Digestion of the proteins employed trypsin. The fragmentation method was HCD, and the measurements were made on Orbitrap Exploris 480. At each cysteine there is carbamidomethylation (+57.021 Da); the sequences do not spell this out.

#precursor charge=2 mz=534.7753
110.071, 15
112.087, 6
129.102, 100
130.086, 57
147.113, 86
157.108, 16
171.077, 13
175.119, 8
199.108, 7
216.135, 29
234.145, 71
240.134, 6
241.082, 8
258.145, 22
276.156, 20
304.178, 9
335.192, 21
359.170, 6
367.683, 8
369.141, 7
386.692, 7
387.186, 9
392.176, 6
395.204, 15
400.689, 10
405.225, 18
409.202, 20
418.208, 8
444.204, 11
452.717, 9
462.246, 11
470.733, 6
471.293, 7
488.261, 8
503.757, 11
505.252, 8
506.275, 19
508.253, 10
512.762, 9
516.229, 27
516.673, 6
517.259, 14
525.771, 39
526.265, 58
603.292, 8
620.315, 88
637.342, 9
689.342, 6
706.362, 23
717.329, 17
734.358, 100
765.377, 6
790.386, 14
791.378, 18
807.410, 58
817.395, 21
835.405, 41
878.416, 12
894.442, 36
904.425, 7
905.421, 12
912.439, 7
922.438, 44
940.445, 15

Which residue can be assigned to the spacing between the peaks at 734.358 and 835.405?
Here the gap is 101.047, a match for threonine (T) with its residue mass of 101.048.

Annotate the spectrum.
y1 +K = 147.113, y2 +S = 234.145, y3 +T = 335.192, y7 = 765.377, y8 +F = 912.439, b2 +RF = 304.178, b3 +T = 405.225, b4 +T = 506.275, b5 +N = 620.315, b6 +N = 734.358, b6^2+ = 367.683, b7 +T = 835.405, b7^2+ = 418.208, b8 +S = 922.438, y1-H2O = 129.102, y1-NH3 = 130.086, y2-H2O = 216.135, b4-H2O = 488.261, b5-NH3 = 603.292, b6-NH3 = 717.329, b6-NH3^2+ = 359.170, b7-H2O = 817.395, b7-H2O^2+ = 409.202, b8-H2O = 904.425, b8-H2O^2+ = 452.717, a6 = 706.362, a7 = 807.410, a8 = 894.442, precursor-H2O^2+ = 525.771, precursor-NH3^2+ = 526.265, R-NH3 immonium = 112.087

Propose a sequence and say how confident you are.
RFTTNNTSK - confident, 99%

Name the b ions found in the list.
b2, b3, b4, b5, b6, b7 and b8.

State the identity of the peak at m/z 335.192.
Peak m/z 335.192 -> y3: the last 3 residues (TSK), charge 1+.

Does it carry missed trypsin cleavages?
Missed cleavage count: 1; located after R1.